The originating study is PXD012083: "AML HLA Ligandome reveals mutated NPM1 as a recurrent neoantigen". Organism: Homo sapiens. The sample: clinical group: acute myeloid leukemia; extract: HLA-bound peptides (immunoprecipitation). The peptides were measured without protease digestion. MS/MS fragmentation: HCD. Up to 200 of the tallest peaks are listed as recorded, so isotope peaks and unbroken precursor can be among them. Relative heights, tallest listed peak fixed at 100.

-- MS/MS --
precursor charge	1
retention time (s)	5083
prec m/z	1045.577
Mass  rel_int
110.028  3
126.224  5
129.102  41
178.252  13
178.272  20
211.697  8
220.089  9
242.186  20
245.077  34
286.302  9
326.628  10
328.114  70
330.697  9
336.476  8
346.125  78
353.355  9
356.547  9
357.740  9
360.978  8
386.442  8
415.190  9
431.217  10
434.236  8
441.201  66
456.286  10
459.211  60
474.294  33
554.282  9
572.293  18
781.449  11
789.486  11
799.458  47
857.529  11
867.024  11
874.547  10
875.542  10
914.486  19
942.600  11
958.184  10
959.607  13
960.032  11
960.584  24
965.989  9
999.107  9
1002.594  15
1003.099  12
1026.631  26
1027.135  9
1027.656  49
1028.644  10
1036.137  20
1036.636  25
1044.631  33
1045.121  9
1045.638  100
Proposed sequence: DETLLKVDL
Reliability: 99%
Not ruled out: n/a
Mods: none
Molecular formula: C46H80N10O17
Calculated monoisotopic mass: 1044.5703 Da
Bonds covered: 6 of 8
Species: Homo sapiens
Precursor neutral mass: 1044.570 Da
Stretches of unproven order: D1-E2, K6-V7
Labelled peaks:
mz,ion
245.077,b2
346.125,b3
431.217,a4
441.201,b4-H2O
456.286,y4-H2O
459.211,b4
474.294,y4
554.282,b5-H2O
572.293,b5
781.449,b7-H2O
799.458,b7
914.486,b8